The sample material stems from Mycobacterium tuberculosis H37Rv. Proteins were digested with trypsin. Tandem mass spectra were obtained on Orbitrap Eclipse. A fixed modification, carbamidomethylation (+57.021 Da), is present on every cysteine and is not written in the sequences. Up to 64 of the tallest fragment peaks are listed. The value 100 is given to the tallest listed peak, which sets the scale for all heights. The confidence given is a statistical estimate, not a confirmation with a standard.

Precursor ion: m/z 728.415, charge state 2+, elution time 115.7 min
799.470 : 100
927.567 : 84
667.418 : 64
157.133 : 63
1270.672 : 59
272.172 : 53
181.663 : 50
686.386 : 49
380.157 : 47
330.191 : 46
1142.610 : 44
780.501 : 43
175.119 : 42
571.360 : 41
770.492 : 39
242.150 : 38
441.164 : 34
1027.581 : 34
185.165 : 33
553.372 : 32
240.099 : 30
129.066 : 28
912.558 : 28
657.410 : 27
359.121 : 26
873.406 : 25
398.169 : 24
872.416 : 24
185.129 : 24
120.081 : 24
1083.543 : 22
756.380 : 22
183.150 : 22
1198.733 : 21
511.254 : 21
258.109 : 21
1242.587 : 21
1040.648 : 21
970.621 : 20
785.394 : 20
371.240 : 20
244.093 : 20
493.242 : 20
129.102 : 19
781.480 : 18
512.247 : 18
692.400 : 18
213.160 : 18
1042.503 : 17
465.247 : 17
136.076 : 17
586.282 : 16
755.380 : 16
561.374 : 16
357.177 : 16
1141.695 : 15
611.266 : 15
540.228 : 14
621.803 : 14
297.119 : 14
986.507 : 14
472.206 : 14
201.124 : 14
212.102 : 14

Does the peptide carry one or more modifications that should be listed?
No modifications to list.

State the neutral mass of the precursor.
It comes to 1454.815 Da, via (m/z − 1.00728) × 2.

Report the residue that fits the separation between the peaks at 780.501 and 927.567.
Observed 147.066, residue mass 147.068, matched to phenylalanine (F).

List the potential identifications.
#1 EQGTIFLGGPPLVK (confidence 99%)

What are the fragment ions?
y9 927.57, y7 667.42, y8 780.50, y11^2 571.36, y5 553.37, b2-H2O 240.10, b4-H2O 398.17, immonium F 120.08, y12 1198.73, b5-H2O 511.25, b2 258.11, y10 1040.65, y1-H2O 129.10, y11 1141.70, b3-H2O 297.12, internal-GGP 212.10